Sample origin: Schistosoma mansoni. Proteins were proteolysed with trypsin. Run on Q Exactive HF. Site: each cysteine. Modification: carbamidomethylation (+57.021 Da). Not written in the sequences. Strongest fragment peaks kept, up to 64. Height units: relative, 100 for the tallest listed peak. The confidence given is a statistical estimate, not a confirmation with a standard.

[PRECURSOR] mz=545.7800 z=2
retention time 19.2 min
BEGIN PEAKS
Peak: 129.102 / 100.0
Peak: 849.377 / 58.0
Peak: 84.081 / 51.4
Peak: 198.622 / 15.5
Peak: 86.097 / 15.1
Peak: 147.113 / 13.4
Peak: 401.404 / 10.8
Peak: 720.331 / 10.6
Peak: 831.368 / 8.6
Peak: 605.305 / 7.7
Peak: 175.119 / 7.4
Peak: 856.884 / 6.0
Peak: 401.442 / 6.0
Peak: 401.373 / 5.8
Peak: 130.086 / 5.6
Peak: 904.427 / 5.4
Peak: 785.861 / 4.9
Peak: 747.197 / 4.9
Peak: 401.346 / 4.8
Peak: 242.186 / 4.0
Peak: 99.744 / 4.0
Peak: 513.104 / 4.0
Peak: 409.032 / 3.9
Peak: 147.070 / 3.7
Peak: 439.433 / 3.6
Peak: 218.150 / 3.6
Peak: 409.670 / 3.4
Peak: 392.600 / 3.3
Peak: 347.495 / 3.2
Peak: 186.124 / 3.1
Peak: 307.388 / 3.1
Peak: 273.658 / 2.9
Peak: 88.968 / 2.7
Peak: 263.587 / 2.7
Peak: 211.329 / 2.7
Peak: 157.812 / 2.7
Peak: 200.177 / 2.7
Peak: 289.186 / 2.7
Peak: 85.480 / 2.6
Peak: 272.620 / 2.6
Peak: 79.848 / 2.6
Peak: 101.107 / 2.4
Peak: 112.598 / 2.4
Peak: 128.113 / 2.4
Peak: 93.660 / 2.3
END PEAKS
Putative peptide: LKEDGMQAAK
Probability correct: 99%
PTMs: none; Formula: C45H79N13O16S; Precursor mass error: -3.1 ppm; Share of listed intensity explained: 67%; Bonds covered: 6 of 9; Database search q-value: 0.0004; Measured neutral mass: 1089.545 Da; Order not fixed by the main ion series: L1-K2, G5-Q7
Peak labels: 84.08 [imm(K-NH3)], 86.10 [imm(L/I)], 101.11 [imm(K)], 129.10 [y1-H2O], 130.09 [y1-NH3], 147.11 [y1], 218.15 [y2], 242.19 [b2], 289.19 [y3], 605.31 [y6], 720.33 [y7], 831.37 [y8-H2O], 849.38 [y8]